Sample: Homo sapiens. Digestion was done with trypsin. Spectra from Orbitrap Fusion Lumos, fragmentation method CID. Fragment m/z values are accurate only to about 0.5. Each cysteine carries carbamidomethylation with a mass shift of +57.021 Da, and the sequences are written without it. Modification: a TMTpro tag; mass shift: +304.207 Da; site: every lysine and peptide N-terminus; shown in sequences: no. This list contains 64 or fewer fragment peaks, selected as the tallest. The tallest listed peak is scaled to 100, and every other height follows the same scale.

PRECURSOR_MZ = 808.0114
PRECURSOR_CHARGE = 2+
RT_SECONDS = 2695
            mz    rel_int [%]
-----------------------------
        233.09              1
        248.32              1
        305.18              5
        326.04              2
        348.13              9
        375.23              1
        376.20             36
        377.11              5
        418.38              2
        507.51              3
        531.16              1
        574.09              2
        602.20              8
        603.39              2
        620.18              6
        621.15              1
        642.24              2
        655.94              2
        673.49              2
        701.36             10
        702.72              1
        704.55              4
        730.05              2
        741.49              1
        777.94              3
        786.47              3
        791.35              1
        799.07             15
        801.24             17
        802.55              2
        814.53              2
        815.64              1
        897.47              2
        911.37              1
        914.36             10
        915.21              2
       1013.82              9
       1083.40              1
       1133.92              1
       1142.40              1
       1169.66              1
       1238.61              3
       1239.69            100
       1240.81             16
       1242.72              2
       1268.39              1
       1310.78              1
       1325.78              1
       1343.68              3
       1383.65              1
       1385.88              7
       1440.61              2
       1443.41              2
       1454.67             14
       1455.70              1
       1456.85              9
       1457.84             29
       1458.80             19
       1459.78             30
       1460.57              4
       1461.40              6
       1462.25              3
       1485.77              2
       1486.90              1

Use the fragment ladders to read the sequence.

The neutral mass calculated from the precursor m/z 808.0114 and charge 2+ is 1614.008 Da.

y series, read from the C-terminus, beginning at water plus a proton (19.018):
y? 704.55: +685.53 = residues left unassigned
y? 801.24: +96.69 = P
y? 914.36: +113.12 = L/I
y? 1013.82: +99.46 = V
y? 1239.69: +225.87 = tentatively E + P, or L/I + L/I, order unknown
Last y -> MH+ (whole peptide): 375.33 = A with the terminal +304.21

b series, read from the N-terminus, beginning at a proton (1.007):
b1 376.20: +375.19 = A with the terminal +304.21
b3 602.20: +226.00 = tentatively E + P, or L/I + L/I, order unknown
b4 701.36: +99.16 = V
b? 1343.68: +642.32 = residues left unassigned
b? 1440.61: +96.93 = P
Gap between the last b ion and the whole peptide (MH+, less water): 156.39 = R

Between the cleavages of b 1343.68 and y 704.55, by the precursor mass: 432.21 = K(+304.21)

Putting the steps together: A<226.00>VLPKPR. This is not a full sequence. L = Leu or Ile.

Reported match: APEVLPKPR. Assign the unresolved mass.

226.00 Da is PE, whose residues add up to 226.095.
Total: 1614.011 Da calculated, 1614.008 Da from the precursor.

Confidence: firm
Annotation: 704.55 = y3, 801.24 = y4, 914.36 = y5, 1013.82 = y6, 507.51 = y6(2+), 1239.69 = y8, 620.18 = y8(2+), 376.20 = b1, 602.20 = b3, 701.36 = b4, 1343.68 = b7, 1440.61 = b8, 348.13 = a1, 673.49 = a4, 786.47 = a5, 799.07 = prec-H2O(2+), 377.11 = b1 iso1, 603.39 = b3 iso1, 915.21 = y5 iso1, 1240.81 = y8 iso1